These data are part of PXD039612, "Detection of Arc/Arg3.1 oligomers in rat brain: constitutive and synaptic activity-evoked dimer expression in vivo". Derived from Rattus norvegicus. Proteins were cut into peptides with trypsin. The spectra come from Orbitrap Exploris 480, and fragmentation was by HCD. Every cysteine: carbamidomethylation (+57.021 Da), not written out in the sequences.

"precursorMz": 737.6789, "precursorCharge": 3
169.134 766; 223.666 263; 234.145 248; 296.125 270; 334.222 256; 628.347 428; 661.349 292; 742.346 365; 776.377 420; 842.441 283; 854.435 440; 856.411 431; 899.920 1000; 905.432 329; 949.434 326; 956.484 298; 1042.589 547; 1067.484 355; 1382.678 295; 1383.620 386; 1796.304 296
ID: ESPVSDLTSDLYQDKQEEK (prob. 90%)
Mods: none; Elemental formula: C93H147N23O39; Monoisotopic mass: 2210.0227 Da; Precursor mass error: -3.5 ppm
Fragment annotation: 296.125 (b3-H2O) | 661.349 (y5) | 742.346 (y12++) | 776.377 (y6) | 856.411 (y14++) | 899.920 (y15++)